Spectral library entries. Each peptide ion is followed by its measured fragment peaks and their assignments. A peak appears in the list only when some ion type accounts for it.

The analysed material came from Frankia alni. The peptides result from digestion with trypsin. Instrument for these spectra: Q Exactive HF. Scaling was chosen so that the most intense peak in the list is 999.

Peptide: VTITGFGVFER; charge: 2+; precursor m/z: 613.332
mz:86.097 i:999 id:imm(L/I); mz:120.081 i:119 id:imm(F); mz:173.129 i:224 id:a2; mz:175.119 i:191 id:y1; mz:183.113 i:133 id:b2-H2O; mz:187.144 i:193 id:int(TI-CO); mz:201.123 i:246 id:b2; mz:215.139 i:150 id:int(TI); mz:262.119 i:225 id:int(GFG); mz:296.197 i:150 id:b3-H2O
mz:361.187 i:201 id:int(GFGV); mz:451.228 i:71 id:y3; mz:607.320 i:183 id:y5; mz:754.388 i:134 id:y6; mz:811.410 i:446 id:y7; mz:912.458 i:639 id:y8; mz:1025.541 i:233 id:y9; mz:1126.598 i:50 id:y10
Match confidence: 0.99